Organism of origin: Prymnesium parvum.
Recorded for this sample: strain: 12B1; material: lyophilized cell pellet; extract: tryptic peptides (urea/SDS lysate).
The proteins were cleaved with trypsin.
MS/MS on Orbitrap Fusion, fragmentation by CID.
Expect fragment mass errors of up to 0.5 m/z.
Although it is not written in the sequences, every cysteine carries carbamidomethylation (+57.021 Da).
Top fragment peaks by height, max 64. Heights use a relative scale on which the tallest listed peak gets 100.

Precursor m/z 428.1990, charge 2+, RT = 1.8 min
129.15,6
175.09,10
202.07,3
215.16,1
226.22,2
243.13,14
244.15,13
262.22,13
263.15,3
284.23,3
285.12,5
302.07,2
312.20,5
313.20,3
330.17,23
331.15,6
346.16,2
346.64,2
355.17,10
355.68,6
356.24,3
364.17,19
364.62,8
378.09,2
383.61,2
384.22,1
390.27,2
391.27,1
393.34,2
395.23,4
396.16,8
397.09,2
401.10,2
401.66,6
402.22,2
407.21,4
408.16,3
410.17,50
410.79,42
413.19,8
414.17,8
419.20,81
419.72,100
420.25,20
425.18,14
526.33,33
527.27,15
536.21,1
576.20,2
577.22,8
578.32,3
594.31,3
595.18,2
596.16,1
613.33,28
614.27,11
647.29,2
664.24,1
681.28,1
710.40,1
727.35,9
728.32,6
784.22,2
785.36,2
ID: AGNSTYSR
Probability: 0.99
PTMs: none
Calculated monoisotopic mass: 854.3882 Da
Precursor mass error: -5.6 ppm
Explained intensity: 49%
Cleavages seen: 6 of 7
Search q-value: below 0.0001
From protein: Ribulose bisphosphate carboxylase large chain (rbcL, Q9GFX2)
Organism: Prymnesium parvum
Observed mass: 854.383 Da
Fragment assignments: b2+ at 129.15, y1+ at 175.09, a3+ at 215.16, b3+ at 243.13, y2+ at 262.22, b4-H2O+ at 312.20, b4+ at 330.17, y6-H2O++ at 355.17, y6++ at 364.17, y3-H2O+ at 407.21, b5-H2O+ at 413.19, precursor-H2O++ at 419.20, y3+ at 425.18, y4+ at 526.33, y4+ isotope at 527.27, b6-H2O+ at 576.20, b6-NH3+ at 577.22, b6-NH3+ isotope at 578.32, b6+ at 594.31, y5+ at 613.33, y5+ isotope at 614.27, b7+ at 681.28, y6+ at 727.35